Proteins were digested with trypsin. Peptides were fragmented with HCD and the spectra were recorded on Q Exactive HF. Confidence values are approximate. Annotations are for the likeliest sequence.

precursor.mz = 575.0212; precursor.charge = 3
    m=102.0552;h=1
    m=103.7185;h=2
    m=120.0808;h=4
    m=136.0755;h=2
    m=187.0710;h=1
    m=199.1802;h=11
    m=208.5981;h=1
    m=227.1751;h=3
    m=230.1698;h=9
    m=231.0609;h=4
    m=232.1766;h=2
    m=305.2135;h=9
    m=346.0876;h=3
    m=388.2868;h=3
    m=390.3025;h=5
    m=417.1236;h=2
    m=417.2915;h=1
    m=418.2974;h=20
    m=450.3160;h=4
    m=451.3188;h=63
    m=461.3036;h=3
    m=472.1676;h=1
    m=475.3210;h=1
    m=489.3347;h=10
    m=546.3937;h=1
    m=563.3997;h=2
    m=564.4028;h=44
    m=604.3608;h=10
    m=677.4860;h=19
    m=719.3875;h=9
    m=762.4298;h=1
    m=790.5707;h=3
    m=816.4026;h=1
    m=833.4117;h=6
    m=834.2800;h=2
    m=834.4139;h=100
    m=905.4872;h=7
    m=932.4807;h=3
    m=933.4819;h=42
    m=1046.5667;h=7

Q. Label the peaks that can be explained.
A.
- 451.3188: y1
- 564.4028: y2
- 677.4860: y3
- 790.5707: y4
- 418.2974: b1
- 489.3347: b2
- 604.3608: b3
- 719.3875: b4
- 834.4139: b5
- 933.4819: b6
- 1046.5667: b7
- 546.3937: y2-H2O
- 816.4026: b5-H2O
- 390.3025: a1
- 905.4872: a6
- 187.0710: AD internal
- 199.1802: IL-CO internal
- 227.1751: IL internal
- 231.0609: DD internal
- 346.0876: DDD internal
- 417.1236: ADDD internal
- 305.2135: tag ion

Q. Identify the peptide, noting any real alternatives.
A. (+304.21)-IADDDVILIK(+304.21) (very high)

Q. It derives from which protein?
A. T-complex protein 1 subunit alpha (CCT1, P28769), residues 359 to 368; the same sequence is also encoded elsewhere (other genes: 1).

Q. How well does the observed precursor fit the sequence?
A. That is an error of -0.4 ppm, since the calculated m/z is 575.0214.